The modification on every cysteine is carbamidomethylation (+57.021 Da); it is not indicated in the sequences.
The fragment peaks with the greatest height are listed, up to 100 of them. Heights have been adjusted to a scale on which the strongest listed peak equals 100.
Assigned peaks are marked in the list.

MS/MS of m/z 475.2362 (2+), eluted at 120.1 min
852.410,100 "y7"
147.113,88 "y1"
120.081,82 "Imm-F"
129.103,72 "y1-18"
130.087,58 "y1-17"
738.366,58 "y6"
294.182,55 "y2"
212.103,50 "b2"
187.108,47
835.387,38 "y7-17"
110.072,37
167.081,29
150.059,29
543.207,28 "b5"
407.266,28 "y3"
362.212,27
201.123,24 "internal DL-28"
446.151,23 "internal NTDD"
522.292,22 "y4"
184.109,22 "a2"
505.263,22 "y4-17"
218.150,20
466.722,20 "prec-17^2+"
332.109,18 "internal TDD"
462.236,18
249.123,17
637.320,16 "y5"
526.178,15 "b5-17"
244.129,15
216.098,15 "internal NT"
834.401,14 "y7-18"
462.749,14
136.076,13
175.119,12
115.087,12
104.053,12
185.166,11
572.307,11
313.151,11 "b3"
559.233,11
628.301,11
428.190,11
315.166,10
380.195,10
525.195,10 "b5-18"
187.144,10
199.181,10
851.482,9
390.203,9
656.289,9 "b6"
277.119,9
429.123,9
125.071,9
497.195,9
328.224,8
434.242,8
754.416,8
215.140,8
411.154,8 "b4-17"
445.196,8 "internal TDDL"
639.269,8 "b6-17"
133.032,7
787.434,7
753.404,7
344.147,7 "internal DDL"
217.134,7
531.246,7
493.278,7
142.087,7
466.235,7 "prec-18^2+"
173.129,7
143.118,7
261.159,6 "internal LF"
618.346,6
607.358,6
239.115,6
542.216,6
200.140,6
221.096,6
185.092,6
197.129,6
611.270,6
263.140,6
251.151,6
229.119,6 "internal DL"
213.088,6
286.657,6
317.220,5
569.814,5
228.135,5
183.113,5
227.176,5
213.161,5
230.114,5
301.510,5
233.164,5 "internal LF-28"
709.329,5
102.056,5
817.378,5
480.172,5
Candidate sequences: {"PNTDDLFK": 0.99}
Modified residues: none; Molecular formula: C42H64N10O15; Monoisotopic mass: 948.4553 Da; Precursor mass error: +2.7 ppm; Explained intensity: 58%; Bond coverage: 7 of 7; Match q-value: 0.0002

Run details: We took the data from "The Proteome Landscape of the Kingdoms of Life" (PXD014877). Sample details: organism: Gallus gallus; fraction: high-pH fraction 7. Protein cleavage by trypsin. Mass spectrometer Q Exactive, fragmentation HCD.